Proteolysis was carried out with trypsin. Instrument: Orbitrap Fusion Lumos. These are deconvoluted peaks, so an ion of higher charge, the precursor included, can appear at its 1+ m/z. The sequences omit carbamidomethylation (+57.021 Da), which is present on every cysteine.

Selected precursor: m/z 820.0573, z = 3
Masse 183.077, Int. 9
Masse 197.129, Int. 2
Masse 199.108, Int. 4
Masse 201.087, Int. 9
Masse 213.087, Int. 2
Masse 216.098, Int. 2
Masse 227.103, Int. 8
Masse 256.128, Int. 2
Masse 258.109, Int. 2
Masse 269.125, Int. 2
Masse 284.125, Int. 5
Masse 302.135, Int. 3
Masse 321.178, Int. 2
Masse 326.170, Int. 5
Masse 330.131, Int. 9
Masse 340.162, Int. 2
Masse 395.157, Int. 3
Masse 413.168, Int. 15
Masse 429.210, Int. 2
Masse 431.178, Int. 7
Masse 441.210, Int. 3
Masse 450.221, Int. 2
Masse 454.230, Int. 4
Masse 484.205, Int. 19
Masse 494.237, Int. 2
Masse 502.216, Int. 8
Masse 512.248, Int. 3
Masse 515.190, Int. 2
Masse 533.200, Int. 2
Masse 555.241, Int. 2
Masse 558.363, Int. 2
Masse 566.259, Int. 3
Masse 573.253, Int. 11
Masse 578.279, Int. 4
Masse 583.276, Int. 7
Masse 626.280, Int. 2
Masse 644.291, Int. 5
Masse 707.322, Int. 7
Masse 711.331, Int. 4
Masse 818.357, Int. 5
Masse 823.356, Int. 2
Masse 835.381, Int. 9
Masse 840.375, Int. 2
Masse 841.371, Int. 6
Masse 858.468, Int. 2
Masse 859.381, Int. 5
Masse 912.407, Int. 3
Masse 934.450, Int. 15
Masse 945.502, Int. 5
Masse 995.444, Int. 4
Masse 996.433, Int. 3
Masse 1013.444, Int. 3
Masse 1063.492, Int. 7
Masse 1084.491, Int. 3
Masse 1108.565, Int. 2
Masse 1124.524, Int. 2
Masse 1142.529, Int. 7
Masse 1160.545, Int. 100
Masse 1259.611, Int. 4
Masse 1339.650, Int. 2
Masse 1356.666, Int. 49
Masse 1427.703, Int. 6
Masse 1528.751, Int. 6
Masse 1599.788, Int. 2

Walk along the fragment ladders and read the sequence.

Taking the precursor at m/z 820.0573 with its charge of 3+, we get a neutral mass of 2457.150 Da.

For the y series, read from the C-terminus and start from water plus a proton (19.018):
y? 321.178: +302.160 = an unresolved gap
y? 450.221: +129.043 = E
y? 578.279: +128.058 = Q
y? 707.322: +129.043 = E
y? 835.381: +128.059 = Q
y? 934.450: +99.069 = V
y? 1063.492: +129.042 = E
y? 1160.545: +97.053 = P
y? 1259.611: +99.066 = V
y? 1356.666: +97.055 = P
y? 1427.703: +71.037 = A
y? 1528.751: +101.048 = T
y? 1599.788: +71.037 = A
From the last y ion to the intact peptide (MH+): 858.37 = an unresolved gap

The b ladder begins at 1.007 (a proton) and is read from the N-terminus:
b2 201.087: +200.080 = a gap that could be A + E
b3 330.131: +129.044 = E
b4 431.178: +101.047 = T
b5 502.216: +71.038 = A
b6 573.253: +71.037 = A
b7 644.291: +71.038 = A
b9 859.381: +215.090 = a gap that could be N + T, or Q + S

That gives {200.080}ETAAA{215.090}ATAPVPEVQEQE{302.160}; these steps do not settle the rest.

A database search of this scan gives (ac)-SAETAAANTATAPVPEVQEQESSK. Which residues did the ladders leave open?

(ac)-SA weighs 200.080, for the gap of 200.080.
NT weighs 215.091, for the gap of 215.090.
SSK weighs 302.159, for the gap of 302.160.
The whole peptide comes to 2457.151 Da, against 2457.150 measured.

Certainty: 99%
Annotated peaks:
m/z 1160.545: y10+
m/z 1356.666: y12+
m/z 484.205: b5-H2O+
m/z 413.168: b4-H2O+
m/z 934.450: y8+
m/z 573.253: b6+
m/z 201.087: b2+
m/z 835.381: y7+
m/z 330.131: b3+
m/z 183.077: b2-H2O+
m/z 502.216: b5+
m/z 227.103: internal PE
m/z 1142.529: y10-H2O+
m/z 431.178: b4+
m/z 707.322: y6+
m/z 1063.492: y9+
m/z 583.276: internal PEVQE
m/z 1427.703: y13+
m/z 1528.751: y14+
m/z 841.371: b9-H2O+
m/z 326.170: internal VPE
m/z 818.357: y7-NH3+
m/z 859.381: b9+
m/z 644.291: b7+
m/z 1259.611: y11+
m/z 454.230: internal PEVQ
m/z 199.108: internal PE-CO
m/z 711.331: internal PEVQEQ
m/z 578.279: y5+
m/z 1084.491: b12-H2O+
m/z 302.135: a3+
m/z 912.407: b10-H2O+
m/z 321.178: y3+
m/z 197.129: internal PV
m/z 450.221: y4+
m/z 1339.650: y12-NH3+
m/z 555.241: b6-H2O+
m/z 216.098: internal NT
m/z 1599.788: y15+
m/z 258.109: internal QE
m/z 626.280: b7-H2O+